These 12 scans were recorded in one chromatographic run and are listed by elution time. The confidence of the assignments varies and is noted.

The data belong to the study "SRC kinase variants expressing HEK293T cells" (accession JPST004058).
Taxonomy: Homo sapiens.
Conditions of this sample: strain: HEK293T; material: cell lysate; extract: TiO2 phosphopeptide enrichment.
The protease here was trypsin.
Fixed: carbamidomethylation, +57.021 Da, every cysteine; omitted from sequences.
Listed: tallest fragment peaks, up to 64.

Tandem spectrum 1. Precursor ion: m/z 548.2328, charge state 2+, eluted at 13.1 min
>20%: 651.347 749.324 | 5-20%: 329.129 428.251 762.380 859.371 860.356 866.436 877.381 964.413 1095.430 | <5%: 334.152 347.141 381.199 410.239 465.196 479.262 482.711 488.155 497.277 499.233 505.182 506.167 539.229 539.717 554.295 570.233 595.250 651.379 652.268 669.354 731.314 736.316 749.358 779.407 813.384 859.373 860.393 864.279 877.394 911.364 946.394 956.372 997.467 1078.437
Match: MSQPGS[+79.9663]PSPK
Posterior probability: 98%
Mods: phosphorylation on S6 | Protein: Chromodomain-helicase-DNA-binding protein 4 (CHD4, Q14839) | Observed mass: 1094.451 Da
Identified fragments:
- 428.251: y4
- 595.250: y5
- 652.268: y6
- 749.324: y7
- 877.381: y8
- 964.413: y9
- 482.711: y9^2+
- 347.141: b3
- 410.239: y4-H2O
- 497.277: y5-H3PO4
- 554.295: y6-H3PO4
- 651.347: y7-H3PO4
- 731.314: y7-H2O
- 779.407: y8-H3PO4
- 859.371: y8-H2O
- 860.356: y8-NH3
- 866.436: y9-H3PO4
- 329.129: b3-H2O
- 570.233: b6-H3PO4
- 539.229: p-H2O^2+
- 539.717: p-NH3^2+
- 506.167: internal PGS[+79.9663]PS

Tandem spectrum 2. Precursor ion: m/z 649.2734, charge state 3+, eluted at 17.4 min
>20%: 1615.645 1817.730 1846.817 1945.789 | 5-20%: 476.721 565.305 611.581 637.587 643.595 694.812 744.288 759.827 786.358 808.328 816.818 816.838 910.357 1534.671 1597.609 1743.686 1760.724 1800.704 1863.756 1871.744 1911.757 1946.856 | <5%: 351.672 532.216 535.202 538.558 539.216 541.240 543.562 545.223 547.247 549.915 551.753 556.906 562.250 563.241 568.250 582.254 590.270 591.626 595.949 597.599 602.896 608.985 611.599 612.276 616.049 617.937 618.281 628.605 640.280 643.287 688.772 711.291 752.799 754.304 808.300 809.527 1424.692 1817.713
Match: GAGQQQS[+79.9663]QEMM[+15.9949]EVDRR
Posterior probability: 45%
Other contenders: GAGQQQS[+79.9663]QEM[+15.9949]MEVDRR (confidence 45%)
Protein: Protein phosphatase 1 regulatory subunit 7 (PPP1R7, Q15435) | Observed mass: 1944.798 Da
Identified fragments (first sequence):
- 476.721: y7^2+
- 541.240: y8^2+
- 688.772: y10^2+
- 752.799: y11^2+
- 816.838: y12^2+
- 1760.724: y13
- 1817.730: y14
- 744.288: y11-NH3^2+
- 1534.671: y12-H3PO4
- 1743.686: y13-NH3
- 1800.704: y14-NH3
- 1871.744: y15-NH3
- 643.595: p-NH3^3+
- 1945.789: p

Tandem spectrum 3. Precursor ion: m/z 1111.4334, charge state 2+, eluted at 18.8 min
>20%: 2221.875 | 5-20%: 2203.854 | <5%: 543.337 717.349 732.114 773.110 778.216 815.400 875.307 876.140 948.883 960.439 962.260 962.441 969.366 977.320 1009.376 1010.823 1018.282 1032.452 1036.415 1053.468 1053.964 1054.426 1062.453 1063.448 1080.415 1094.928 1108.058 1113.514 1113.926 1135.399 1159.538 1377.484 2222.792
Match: SSLVNESENQS[+79.9663]SSSDSEAER
Posterior probability: 10%
Other contenders: SSLVNESENQSSSSDS[+79.9663]EAER (confidence 10%); SSLVNESENQSSSS[+79.9663]DSEAER (confidence 10%); SSLVNESENQSSS[+79.9663]SDSEAER (confidence 10%)
Observed mass: 2220.852 Da
Identified fragments (first sequence):
- 717.349: b7
- 960.439: b9
- 1036.415: y10-H3PO4
- 1062.453: p-H3PO4^2+
- 2221.875: p

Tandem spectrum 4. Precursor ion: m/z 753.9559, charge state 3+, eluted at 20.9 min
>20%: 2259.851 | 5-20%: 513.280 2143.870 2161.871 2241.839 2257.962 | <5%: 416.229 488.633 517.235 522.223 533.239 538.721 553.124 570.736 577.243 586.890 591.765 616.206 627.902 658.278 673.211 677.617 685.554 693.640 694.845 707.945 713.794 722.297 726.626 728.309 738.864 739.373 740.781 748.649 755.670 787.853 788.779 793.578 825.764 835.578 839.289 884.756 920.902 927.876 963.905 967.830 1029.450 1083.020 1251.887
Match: S[+79.9663]HTPSFTSCSSSHS[+79.9663]PPGPSR
Posterior probability: 30%
Other contenders: SHT[+79.9663]PSFTSCSSSHS[+79.9663]PPGPSR (confidence 10%)
Observed mass: 2258.846 Da
Identified fragments (first sequence):
- 416.229: y4
- 513.280: y5
- 927.876: y17^2+
- 825.764: b14^2+
- 2259.851: p

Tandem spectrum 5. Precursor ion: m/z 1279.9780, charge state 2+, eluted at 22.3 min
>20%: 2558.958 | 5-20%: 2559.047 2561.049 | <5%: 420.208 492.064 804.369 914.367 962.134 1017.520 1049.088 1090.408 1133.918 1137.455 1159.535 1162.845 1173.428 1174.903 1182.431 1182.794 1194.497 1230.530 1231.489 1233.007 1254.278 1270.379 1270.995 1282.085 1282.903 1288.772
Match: KETWDTAEEDS[+79.9663]GTDSEYDESGK
Posterior probability: 25%
Other contenders: KETWDTAEEDSGT[+79.9663]DSEYDESGK (confidence 15%); KETWDT[+79.9663]AEEDSGTDSEYDESGK (confidence 10%); KET[+79.9663]WDTAEEDSGTDSEYDESGK (confidence 5%)
Observed mass: 2557.941 Da
Identified fragments (first sequence):
- 420.208: y4
- 914.367: y8
- 1270.995: p-H2O^2+
- 2558.958: p

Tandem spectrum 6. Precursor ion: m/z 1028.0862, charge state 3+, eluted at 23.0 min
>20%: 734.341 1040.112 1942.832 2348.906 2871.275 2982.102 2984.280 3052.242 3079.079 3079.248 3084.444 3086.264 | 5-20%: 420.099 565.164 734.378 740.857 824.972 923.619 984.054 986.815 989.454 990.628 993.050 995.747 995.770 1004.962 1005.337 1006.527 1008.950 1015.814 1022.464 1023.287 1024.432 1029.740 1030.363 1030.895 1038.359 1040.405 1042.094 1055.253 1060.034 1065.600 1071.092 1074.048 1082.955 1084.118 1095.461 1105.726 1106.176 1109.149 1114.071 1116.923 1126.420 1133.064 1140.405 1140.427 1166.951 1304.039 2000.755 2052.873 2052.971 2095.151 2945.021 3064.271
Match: EDKS[+79.9663]PSEESAPTTS[+79.9663]PESVSGSVPSSGSSGR
Posterior probability: 15%
Other contenders: EDKS[+79.9663]PSEESAPTTSPESVSGS[+79.9663]VPSSGSSGR (confidence 10%); EDKS[+79.9663]PSEESAPTTSPESVS[+79.9663]GSVPSSGSSGR (confidence 10%); EDKS[+79.9663]PSEESAPTTSPES[+79.9663]VSGSVPSSGSSGR (confidence 5%)
Observed mass: 3081.237 Da
Identified fragments (first sequence):
- 734.341: y8
- 1942.832: y20
- 1140.405: b10
- 2348.906: b22
- 2000.755: b18-H2O
- 1116.923: b21-NH3^2+

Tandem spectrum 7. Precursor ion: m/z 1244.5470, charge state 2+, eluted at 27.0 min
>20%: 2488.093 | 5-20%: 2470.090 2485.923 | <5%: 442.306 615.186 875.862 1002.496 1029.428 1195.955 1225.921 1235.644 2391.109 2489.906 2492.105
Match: EEETKTSNGDLSDSTVS[+79.9663]ADPVVK
Posterior probability: 15%
Other contenders: EEETKTSNGDLSDS[+79.9663]TVSADPVVK (confidence 15%); EEETKTSNGDLS[+79.9663]DSTVSADPVVK (confidence 10%); EEETKTS[+79.9663]NGDLSDSTVSADPVVK (confidence 10%)
Observed mass: 2487.079 Da
Identified fragments (first sequence):
- 442.306: y4
- 2488.093: p

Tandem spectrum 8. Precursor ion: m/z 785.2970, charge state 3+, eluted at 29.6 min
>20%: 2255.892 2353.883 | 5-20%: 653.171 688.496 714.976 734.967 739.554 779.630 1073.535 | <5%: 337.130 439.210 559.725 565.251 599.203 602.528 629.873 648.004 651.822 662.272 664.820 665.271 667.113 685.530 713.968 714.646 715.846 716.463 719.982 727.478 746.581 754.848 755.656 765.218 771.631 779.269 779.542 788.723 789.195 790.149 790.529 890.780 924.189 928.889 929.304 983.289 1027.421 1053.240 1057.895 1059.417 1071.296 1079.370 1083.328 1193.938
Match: SDS[+79.9663]ES[+79.9663]EEEDLPVGEEVCKR
Posterior probability: 65%
Other contenders: S[+79.9663]DSES[+79.9663]EEEDLPVGEEVCKR (confidence 15%); S[+79.9663]DS[+79.9663]ESEEEDLPVGEEVCKR (confidence 10%)
Protein: Insulin receptor substrate 4 (IRS4, O14654) | Observed mass: 2352.869 Da
Identified fragments (first sequence):
- 439.210: y7^2+
- 1073.535: y9
- 715.846: y12^2+
- 662.272: y16^3+
- 924.189: b7
- 1053.240: b8
- 1027.421: y17-H3PO4^2+
- 779.630: p-NH3^3+

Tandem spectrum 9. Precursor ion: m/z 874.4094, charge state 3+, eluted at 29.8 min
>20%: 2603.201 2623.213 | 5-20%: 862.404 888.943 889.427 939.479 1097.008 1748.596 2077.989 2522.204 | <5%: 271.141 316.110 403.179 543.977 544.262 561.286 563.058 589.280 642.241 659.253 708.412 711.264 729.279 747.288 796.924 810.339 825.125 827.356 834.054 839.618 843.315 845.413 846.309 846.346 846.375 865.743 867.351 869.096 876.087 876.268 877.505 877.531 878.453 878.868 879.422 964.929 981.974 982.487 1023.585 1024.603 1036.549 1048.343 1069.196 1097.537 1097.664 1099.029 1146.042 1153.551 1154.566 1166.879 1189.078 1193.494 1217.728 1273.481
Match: EDALDDSVSSSSVHASPLASS[+79.9663]PVRK
Posterior probability: 50%
Other contenders: EDALDDSVSSSSVHAS[+79.9663]PLASSPVRK (confidence 25%); EDALDDSVSSSSVHASPLAS[+79.9663]SPVRK (confidence 15%)
Observed mass: 2620.206 Da
Identified fragments (first sequence):
- 561.286: y10^2+
- 845.413: y16^2+
- 888.943: y17^2+
- 981.974: y19^2+
- 2077.989: y20
- 1097.008: y21^2+
- 1153.551: y22^2+
- 1189.078: y23^2+
- 316.110: b3
- 659.253: b6
- 1193.494: b12
- 1023.585: y10-H3PO4
- 827.356: b8-H2O

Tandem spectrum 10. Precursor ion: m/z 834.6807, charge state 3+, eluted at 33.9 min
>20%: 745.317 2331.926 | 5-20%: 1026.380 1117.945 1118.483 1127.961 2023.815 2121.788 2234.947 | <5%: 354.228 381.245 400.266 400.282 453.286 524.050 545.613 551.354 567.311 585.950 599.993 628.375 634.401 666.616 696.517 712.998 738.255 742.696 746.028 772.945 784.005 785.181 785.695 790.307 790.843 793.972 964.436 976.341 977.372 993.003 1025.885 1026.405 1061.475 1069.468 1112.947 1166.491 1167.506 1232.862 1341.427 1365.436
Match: AVPIAVADEGES[+79.9663]ES[+79.9663]EDDDLKPR
Posterior probability: 90%
Mods: phosphorylation on S12 and phosphorylation on S14 | Protein: Ubiquitin carboxyl-terminal hydrolase 20 (USP20, Q9Y2K6) | Observed mass: 2501.020 Da
Identified fragments:
- 400.266: y3
- 628.375: y5
- 976.341: y16^2+
- 1025.885: y17^2+
- 2121.788: y18
- 1117.945: y19^2+
- 2331.926: y20
- 381.245: b4
- 551.354: b6
- 2023.815: y18-H3PO4
- 567.311: internal PIAVAD
- 1026.380: y17^2+ iso1

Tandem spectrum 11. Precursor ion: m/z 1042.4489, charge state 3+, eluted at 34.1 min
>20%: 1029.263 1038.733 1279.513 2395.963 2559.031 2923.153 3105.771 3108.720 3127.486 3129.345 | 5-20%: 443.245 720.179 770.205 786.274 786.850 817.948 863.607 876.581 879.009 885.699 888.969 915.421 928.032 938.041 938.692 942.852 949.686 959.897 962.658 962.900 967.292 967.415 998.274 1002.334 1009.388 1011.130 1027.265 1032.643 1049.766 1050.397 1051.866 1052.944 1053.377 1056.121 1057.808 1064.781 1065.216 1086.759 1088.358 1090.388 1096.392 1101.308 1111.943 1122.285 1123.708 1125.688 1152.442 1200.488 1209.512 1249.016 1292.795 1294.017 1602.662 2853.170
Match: TLEVVSPS[+79.9663]QSVTGSAGHTPYYQS[+79.9663]PTDEK
Posterior probability: 20%
Other contenders: TLEVVS[+79.9663]PSQSVTGSAGHTPYYQS[+79.9663]PTDEK (confidence 5%); TLEVVSPSQS[+79.9663]VTGSAGHTPYYQS[+79.9663]PTDEK (confidence 5%); TLEVVSPS[+79.9663]QSVTGSAGHTPYY[+79.9663]QSPTDEK (confidence 5%)
Observed mass: 3124.325 Da
Identified fragments (first sequence):
- 1602.662: y13
- 959.897: y17^2+
- 1052.944: y19^2+
- 1200.488: y21^2+
- 1249.016: y22^2+
- 443.245: b4

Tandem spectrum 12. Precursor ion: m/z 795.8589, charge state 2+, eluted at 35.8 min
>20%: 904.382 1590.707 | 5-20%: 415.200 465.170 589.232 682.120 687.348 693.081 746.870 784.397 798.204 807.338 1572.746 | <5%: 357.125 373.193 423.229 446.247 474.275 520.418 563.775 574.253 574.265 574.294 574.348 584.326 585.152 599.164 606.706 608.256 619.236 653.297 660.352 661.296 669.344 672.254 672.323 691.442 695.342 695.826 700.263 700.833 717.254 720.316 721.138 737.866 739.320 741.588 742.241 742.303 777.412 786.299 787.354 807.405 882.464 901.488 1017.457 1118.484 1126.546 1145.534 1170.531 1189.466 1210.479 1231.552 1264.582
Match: NSPFQIPPPS[+79.9663]PDSK
Posterior probability: 60%
Other contenders: NSPFQIPPPSPDS[+79.9663]K (confidence 25%)
Protein: Liprin-beta-1 (PPFIBP1, Q86W92) | Observed mass: 1589.703 Da
Identified fragments (first sequence):
- 807.338: y7
- 904.382: y8
- 1017.457: y9
- 1145.534: y10
- 574.265: b5
- 687.348: b6
- 784.397: b7
- 669.344: b6-H2O
- 746.870: p-H3PO4^2+
- 787.354: p-NH3^2+